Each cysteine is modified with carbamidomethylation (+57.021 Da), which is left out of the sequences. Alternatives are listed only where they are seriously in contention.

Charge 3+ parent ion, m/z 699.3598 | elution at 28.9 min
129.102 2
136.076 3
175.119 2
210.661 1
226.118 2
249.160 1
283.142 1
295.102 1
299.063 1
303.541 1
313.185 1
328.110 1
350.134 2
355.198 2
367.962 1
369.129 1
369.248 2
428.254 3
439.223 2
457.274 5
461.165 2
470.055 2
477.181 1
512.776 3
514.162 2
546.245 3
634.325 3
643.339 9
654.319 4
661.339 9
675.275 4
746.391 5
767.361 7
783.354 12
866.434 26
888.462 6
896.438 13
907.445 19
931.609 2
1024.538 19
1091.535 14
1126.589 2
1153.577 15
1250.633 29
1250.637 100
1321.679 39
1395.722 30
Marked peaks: 1250.637 is y10 | 1321.679 is y11 | 1024.538 is y8 | 1153.577 is y9 | 896.438 is y7 | 783.354 is y6 | 661.339 is y11++ | 654.319 is y5 | 512.776 is y8++ | 136.076 is immonium Y | 350.134 is internal-GEY | 175.119 is y1 | 355.198 is internal-PEK | 439.223 is y3 | 313.185 is b3
ID: LAQGEYIAPEKIENTYTR (99%)
PTMs: none; Bonds covered: 10 of 17; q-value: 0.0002

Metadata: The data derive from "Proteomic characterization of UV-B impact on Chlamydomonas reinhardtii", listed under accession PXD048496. Sample origin: Chlamydomonas reinhardtii. Sample conditions: material: cells, membrane-enriched pellet; treatment: UV-B; time: 16 h; medium: High Salt Medium. The enzyme used for digestion was trypsin. Measurements were performed with Q Exactive HF as the instrument.